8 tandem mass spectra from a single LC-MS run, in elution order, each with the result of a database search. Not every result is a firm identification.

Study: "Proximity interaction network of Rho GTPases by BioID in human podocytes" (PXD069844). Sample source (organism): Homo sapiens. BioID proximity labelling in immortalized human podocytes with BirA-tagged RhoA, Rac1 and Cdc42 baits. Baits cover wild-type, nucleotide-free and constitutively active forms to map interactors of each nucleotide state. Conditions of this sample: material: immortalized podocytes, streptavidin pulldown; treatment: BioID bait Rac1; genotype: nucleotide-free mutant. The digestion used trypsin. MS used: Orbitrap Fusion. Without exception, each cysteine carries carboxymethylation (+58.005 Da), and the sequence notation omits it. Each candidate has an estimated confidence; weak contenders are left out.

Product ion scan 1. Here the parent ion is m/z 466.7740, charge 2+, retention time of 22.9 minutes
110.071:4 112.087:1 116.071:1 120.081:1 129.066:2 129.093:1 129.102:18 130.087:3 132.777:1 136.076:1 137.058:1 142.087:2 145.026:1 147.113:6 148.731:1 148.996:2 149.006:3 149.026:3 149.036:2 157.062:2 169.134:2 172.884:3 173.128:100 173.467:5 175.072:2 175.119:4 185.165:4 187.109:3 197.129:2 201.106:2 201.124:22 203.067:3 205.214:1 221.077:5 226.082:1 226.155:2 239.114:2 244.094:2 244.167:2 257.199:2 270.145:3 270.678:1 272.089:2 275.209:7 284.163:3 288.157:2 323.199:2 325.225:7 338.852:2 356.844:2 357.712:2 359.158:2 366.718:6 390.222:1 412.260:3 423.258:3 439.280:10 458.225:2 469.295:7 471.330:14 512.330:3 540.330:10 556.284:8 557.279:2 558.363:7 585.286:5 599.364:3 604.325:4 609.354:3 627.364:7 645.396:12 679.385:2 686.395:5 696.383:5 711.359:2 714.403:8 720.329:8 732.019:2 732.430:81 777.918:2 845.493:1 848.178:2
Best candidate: SLSSSPVKK
Certainty: confident
Explained intensity: 66%; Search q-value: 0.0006; From protein: Cdc42 effector protein 4 (CDC42EP4, Q9H3Q1); Protein's organism: Homo sapiens; Observed mass: 931.533 Da
Peak annotations:
m/z 129.102: y1-H2O
m/z 130.087: y1-NH3
m/z 147.113: y1
m/z 157.062: SS-H2O internal
m/z 169.134: PV-CO internal
m/z 173.128: a2
m/z 175.072: SS internal
m/z 197.129: PV internal
m/z 201.124: b2
m/z 257.199: y2-H2O
m/z 270.145: b3-H2O
m/z 270.678: y5-H2O²⁺
m/z 275.209: y2
m/z 284.163: SPV internal
m/z 288.157: b3
m/z 323.199: y6²⁺
m/z 325.225: PVK internal
m/z 357.712: y7-H2O²⁺
m/z 359.158: SSSP internal
m/z 366.718: y7²⁺
m/z 412.260: SPVK internal
m/z 423.258: y8²⁺
m/z 471.330: y4
m/z 558.363: y5
m/z 645.396: y6
m/z 714.403: y7-H2O
m/z 732.430: y7

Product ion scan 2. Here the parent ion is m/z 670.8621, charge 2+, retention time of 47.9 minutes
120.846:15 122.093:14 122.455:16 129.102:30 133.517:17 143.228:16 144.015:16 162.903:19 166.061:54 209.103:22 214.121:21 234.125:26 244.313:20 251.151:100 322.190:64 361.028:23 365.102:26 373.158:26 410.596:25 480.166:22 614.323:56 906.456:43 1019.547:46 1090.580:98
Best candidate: IHALTSENTNLK
Certainty: probable
Explained intensity: 56%; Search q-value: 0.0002; From protein: Uveal autoantigen with coiled-coil domains and ankyrin repeats (UACA, Q9BZF9); Protein's organism: Homo sapiens; Observed mass: 1339.710 Da
Peak annotations:
m/z 129.102: y1-H2O
m/z 209.103: HA internal
m/z 251.151: b2
m/z 322.190: b3
m/z 614.323: y11²⁺
m/z 906.456: y8
m/z 1019.547: y9
m/z 1090.580: y10

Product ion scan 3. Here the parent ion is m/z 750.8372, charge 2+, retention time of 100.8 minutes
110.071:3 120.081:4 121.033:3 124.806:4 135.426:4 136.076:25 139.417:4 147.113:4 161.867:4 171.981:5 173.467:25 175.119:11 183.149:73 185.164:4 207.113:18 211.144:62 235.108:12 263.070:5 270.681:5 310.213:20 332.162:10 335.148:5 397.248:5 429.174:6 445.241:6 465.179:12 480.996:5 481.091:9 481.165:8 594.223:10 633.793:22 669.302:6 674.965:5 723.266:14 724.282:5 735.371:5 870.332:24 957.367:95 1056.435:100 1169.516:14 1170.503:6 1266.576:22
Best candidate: YAPIVSFEECER
Certainty: confident
Explained intensity: 82%; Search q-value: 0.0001; From protein: Uveal autoantigen with coiled-coil domains and ankyrin repeats (UACA, Q9BZF9); Protein's organism: Homo sapiens; Observed mass: 1499.660 Da
Peak annotations:
m/z 120.081: imm(F)
m/z 136.076: imm(Y)
m/z 175.119: y1
m/z 183.149: PI-CO internal
m/z 207.113: a2
m/z 211.144: PI internal
m/z 235.108: b2
m/z 310.213: PIV internal
m/z 332.162: b3
m/z 397.248: PIVS internal
m/z 445.241: b4
m/z 465.179: y3
m/z 594.223: y4
m/z 633.793: y10²⁺
m/z 669.302: y11²⁺
m/z 723.266: y5
m/z 870.332: y6
m/z 957.367: y7
m/z 1056.435: y8
m/z 1169.516: y9
m/z 1266.576: y10

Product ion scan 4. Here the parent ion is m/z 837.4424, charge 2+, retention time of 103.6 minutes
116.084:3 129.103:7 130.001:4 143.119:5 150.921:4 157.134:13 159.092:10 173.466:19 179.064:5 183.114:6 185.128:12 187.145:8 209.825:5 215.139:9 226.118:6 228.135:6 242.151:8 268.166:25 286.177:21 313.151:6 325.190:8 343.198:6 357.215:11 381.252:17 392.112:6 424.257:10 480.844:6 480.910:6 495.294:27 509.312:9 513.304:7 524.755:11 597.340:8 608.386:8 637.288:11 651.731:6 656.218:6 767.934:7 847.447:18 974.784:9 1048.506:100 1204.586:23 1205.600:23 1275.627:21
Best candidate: AITIAGVPQSVTECVK
Certainty: probable
Explained intensity: 67%; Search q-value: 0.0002; From protein: Poly(rC)-binding protein 1 (PCBP1, Q15365); Protein's organism: Homo sapiens; Observed mass: 1672.870 Da
Peak annotations:
m/z 129.103: y1-H2O
m/z 157.134: a2
m/z 185.128: b2
m/z 187.145: IT-CO internal
m/z 215.139: IT internal
m/z 226.118: PQ internal
m/z 228.135: AGV internal
m/z 242.151: IAG internal
m/z 268.166: b3-H2O
m/z 286.177: b3
m/z 313.151: PQS internal
m/z 325.190: VPQ internal
m/z 343.198: TIAG internal
m/z 381.252: b4-H2O
m/z 392.112: TEC internal
m/z 509.312: b6-H2O
m/z 524.755: y9²⁺
m/z 608.386: b7-H2O
m/z 637.288: y5
m/z 1048.506: y9
m/z 1204.586: y11
m/z 1205.600: y11 13C
m/z 1275.627: y12

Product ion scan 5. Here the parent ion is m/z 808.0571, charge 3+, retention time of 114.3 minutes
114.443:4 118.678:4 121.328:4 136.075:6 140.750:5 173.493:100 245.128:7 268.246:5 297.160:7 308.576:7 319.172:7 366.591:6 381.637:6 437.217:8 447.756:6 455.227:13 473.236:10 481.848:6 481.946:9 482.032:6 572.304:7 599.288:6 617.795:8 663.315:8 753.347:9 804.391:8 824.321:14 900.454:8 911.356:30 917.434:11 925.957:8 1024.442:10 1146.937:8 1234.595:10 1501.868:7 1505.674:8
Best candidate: GVSASAVPFTPSSPLLSCSQEGSR
Certainty: probable
Explained intensity: 41%; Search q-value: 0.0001; From protein: ARF GTPase-activating protein GIT1 (GIT1, Q9Y2X7); Protein's organism: Homo sapiens; Observed mass: 2421.149 Da
Peak annotations:
m/z 245.128: y2-NH3
m/z 297.160: b4-H2O
m/z 319.172: y3
m/z 455.227: b6-H2O
m/z 473.236: b6
m/z 572.304: b7
m/z 617.795: y11²⁺
m/z 663.315: y6
m/z 753.347: y14²⁺
m/z 824.321: y7
m/z 911.356: y8
m/z 917.434: y17-NH3²⁺
m/z 1024.442: y9
m/z 1234.595: y11
m/z 1505.674: y14

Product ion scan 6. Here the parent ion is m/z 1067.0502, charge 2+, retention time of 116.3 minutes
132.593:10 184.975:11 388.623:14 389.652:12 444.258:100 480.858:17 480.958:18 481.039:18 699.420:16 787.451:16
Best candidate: YNSTAGIGDLNQLSAAIPATR
Certainty: possible
Observed mass: 2132.086 Da
Peak annotations:
m/z 444.258: y4
m/z 699.420: y7

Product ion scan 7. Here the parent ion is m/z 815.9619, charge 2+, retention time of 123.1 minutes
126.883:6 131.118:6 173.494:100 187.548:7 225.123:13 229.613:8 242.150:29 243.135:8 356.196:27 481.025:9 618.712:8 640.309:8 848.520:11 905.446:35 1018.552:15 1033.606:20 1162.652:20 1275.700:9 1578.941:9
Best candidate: LQNIEGGAFLGLSALK
Certainty: probable
Explained intensity: 34%; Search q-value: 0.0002; From protein: SLIT and NTRK-like protein 4 (SLITRK4, Q8IW52); Protein's organism: Homo sapiens; Observed mass: 1629.909 Da
Peak annotations:
m/z 225.123: b2-NH3
m/z 242.150: b2
m/z 356.196: b3
m/z 848.520: y8
m/z 1033.606: y11
m/z 1162.652: y12

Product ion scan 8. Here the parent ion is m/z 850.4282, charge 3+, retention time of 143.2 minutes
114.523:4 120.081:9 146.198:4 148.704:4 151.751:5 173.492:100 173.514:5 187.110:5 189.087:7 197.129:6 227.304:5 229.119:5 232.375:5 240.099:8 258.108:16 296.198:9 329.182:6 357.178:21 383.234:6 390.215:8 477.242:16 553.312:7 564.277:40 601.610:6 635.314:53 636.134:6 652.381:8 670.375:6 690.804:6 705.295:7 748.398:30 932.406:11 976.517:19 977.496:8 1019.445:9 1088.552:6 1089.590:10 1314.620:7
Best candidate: TSSVPVVSPNTDEFLDLLASSQSR
Certainty: probable
Explained intensity: 53%; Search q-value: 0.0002; From protein: G-protein-signaling modulator 2 (GPSM2, P81274); Protein's organism: Homo sapiens; Observed mass: 2548.263 Da
Peak annotations:
m/z 120.081: imm(F)
m/z 187.110: SV internal
m/z 189.087: b2
m/z 197.129: VP internal
m/z 229.119: LD internal
m/z 258.108: b3-H2O
m/z 296.198: VPV internal
m/z 357.178: b4-H2O
m/z 390.215: y3
m/z 477.242: y4
m/z 564.277: y5
m/z 635.314: y6
m/z 670.375: b7
m/z 748.398: y7
m/z 976.517: y9
m/z 1089.590: y10